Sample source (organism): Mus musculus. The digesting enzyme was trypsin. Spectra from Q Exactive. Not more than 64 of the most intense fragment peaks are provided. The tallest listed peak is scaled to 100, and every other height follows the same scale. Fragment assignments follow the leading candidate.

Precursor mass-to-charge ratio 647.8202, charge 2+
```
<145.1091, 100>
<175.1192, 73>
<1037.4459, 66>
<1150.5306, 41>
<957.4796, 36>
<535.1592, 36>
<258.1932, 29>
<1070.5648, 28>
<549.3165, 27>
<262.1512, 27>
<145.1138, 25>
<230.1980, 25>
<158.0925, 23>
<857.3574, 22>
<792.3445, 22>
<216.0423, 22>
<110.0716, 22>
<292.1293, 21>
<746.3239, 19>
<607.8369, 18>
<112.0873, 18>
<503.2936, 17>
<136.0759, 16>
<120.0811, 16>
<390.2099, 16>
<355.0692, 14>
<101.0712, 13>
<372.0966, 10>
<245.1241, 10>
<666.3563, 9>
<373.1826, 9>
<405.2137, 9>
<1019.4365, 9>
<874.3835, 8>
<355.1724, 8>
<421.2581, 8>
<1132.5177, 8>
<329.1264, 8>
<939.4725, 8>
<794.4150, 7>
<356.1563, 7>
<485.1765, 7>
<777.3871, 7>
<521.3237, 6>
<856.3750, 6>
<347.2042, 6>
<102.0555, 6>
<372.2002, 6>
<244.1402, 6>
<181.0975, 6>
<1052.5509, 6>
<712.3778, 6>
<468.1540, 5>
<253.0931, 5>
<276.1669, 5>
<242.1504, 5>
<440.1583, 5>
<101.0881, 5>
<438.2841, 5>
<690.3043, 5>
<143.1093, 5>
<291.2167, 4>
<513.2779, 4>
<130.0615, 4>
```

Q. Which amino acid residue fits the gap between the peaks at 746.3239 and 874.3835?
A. Measured gap 128.0596 versus residue mass 128.0586: a match to glutamine (Q).

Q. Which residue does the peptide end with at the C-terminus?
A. The residue is arginine (R).

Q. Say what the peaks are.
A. 101.07 -> imm(Q) | 112.09 -> imm(R-NH3) | 136.08 -> imm(Y) | 145.11 -> intact tag | 158.09 -> y1-NH3 | 175.12 -> y1 | 216.04 -> imm(Y(ph)) | 230.20 -> a1 | 242.15 -> int IQ | 244.14 -> y2-H2O | 245.12 -> y2-NH3 | 258.19 -> b1 | 262.15 -> y2 | 292.13 -> int YQ | 372.10 -> int QY(ph) | 372.20 -> y3-H2O | 373.18 -> y3-NH3 | 390.21 -> y3 | 421.26 -> b2 | 485.18 -> int QY(ph)I | 503.29 -> y4 | 521.32 -> a3 | 535.16 -> int YQY(ph) | 549.32 -> b3 | 746.32 -> y5 | 792.34 -> b4 | 856.38 -> y6-H2O | 857.36 -> y6-NH3 | 874.38 -> y6 | 1019.44 -> y7-H2O | 1037.45 -> y7

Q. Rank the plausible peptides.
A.
#1 (itraq4)-IYQY(ph)IQSR (99%)

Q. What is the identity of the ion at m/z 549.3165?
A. The peak at m/z 549.3165 comes from b3, that is, the first 3 residues (IYQ), charge 1+.

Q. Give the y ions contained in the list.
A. y1, y2, y3, y4, y5, y6 and y7.

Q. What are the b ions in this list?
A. b1, b2, b3 and b4.